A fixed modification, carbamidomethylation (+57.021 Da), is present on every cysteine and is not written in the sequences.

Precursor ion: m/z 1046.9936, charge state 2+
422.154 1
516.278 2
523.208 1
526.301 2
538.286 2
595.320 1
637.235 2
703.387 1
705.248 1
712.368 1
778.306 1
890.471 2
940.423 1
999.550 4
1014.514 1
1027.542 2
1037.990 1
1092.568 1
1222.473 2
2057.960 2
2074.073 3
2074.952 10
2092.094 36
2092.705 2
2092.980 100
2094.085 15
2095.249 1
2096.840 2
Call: CNFTNTGASIHNFLSANPK (very likely)
Chemical formula: C90H137N27O29S
Error: -3.3 ppm
Bonds covered: 5 of 18
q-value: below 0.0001
Species: Caulobacter vibrioides
Ions assigned: 422.154 = b3; 516.278 = y5; 637.235 = b5; 890.471 = y8; 1027.542 = y9; 1037.990 = parent-H2O(2+); 2092.980 = parent

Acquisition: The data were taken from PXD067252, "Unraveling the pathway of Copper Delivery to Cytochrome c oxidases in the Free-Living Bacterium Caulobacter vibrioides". The origin of the sample is Caulobacter vibrioides NA1000. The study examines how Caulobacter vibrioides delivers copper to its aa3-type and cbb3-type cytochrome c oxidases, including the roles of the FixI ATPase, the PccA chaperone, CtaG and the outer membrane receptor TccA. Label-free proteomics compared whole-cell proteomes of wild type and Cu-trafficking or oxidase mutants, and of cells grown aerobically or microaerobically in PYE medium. Conditions of this sample: strain: NA1000; material: whole cells. Proteins were digested with trypsin. Instrument of acquisition: timsTOF Pro.